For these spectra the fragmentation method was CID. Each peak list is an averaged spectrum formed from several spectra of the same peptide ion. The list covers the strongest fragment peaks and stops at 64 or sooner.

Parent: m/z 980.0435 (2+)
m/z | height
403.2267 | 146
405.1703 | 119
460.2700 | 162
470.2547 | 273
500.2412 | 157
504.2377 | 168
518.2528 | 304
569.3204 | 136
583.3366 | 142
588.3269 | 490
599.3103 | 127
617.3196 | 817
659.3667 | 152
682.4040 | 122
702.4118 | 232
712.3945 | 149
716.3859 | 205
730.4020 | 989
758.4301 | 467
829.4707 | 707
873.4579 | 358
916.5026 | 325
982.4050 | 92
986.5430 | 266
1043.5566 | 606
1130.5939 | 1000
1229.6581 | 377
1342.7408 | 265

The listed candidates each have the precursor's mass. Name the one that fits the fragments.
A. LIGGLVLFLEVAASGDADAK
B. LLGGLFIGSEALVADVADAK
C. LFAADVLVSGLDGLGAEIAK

LFAADVLVSGLDGLGAEIAK, option C. The counts of b and y ions that match are 0 for A, 0 for B and 15 for C.

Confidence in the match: 0.99
Assigned peaks: 460.2700 -> y4, 588.3269 -> y6, 758.4301 -> y8, 873.4579 -> y9, 986.5430 -> y10, 1043.5566 -> y11, 1130.5939 -> y12, 1229.6581 -> y13, 1342.7408 -> y14, 403.2267 -> b4, 518.2528 -> b5, 617.3196 -> b6, 730.4020 -> b7, 829.4707 -> b8, 916.5026 -> b9, 500.2412 -> b5-H2O, 599.3103 -> b6-H2O, 712.3945 -> b7-H2O, 702.4118 -> a7, 405.1703 -> internal FAAD